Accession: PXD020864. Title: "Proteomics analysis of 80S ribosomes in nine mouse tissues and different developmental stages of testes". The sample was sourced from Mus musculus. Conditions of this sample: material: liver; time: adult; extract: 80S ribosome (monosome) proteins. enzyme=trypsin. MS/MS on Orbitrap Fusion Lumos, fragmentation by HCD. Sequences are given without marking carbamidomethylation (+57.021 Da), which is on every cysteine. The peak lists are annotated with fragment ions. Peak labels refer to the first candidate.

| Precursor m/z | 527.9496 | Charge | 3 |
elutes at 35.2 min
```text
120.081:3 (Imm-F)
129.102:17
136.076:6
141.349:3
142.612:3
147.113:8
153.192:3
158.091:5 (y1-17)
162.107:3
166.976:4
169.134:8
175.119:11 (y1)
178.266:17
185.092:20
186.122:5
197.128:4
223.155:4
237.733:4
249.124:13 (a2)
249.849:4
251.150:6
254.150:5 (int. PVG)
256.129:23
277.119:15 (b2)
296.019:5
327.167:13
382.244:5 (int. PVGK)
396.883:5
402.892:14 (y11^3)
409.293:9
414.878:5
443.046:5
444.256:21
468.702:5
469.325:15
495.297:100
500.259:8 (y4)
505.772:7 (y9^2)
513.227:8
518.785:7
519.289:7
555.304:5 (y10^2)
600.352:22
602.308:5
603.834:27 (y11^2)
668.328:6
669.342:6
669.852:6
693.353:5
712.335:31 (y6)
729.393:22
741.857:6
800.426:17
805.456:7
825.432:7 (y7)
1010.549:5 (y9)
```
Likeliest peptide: EFVPVGKIPDTHSR
P(correct): 0.99
Could also be: none in contention
Mods: none
Precursor error: -2.6 ppm
Bonds covered: 8 of 13
Protein: Starch-binding domain-containing protein 1 (Stbd1, Q8C7E7)
Residues: 114-127
Residues whose order the peaks leave open: E1-F2, G6-K7, P9-D10, T11-S13